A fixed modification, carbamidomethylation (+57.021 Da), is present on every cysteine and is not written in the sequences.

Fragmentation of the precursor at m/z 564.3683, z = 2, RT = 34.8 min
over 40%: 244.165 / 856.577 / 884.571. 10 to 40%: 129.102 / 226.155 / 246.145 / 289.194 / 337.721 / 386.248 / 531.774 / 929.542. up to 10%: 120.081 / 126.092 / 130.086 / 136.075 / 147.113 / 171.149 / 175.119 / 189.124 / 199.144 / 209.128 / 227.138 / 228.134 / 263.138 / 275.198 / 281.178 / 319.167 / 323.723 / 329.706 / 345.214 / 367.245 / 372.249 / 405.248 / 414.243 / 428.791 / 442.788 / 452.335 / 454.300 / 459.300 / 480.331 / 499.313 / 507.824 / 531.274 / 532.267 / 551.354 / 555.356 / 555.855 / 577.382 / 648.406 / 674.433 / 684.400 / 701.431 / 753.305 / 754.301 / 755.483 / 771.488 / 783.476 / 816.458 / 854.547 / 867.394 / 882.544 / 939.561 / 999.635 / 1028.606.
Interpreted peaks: 147.113 is y1 +K, 244.165 is y2 +P, 454.300 is y4 +PL, 551.354 is y5 +P, 648.406 is y6 +P, 459.300 is y8^2 +RI, 507.824 is y9^2 +P, 367.245 is b3 +LPR, 480.331 is b4 +I, 577.382 is b5 +P, 289.194 is b5^2, 674.433 is b6 +P, 337.721 is b6^2, 771.488 is b7 +P, 386.248 is b7^2, 884.571 is b8 +L, 442.788 is b8^2, 129.102 is y1-18, 130.086 is y1-17, 226.155 is y2-18, 227.138 is y2-17, 499.313 is y9-17^2, 452.335 is a4, 856.577 is a8, 555.855 is precursor-17^2, 405.248 is internal IPPP
Leading candidate: LPRIPPPLPK, 99%
Modifications: none | Molecular formula: C55H94N14O11 | Bond coverage: 9 of 9

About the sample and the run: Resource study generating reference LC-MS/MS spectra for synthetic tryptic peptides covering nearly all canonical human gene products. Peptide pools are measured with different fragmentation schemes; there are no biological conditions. Recorded for this sample: run type: standard. Fragmentation technique: HCD. Source: synthetic peptides.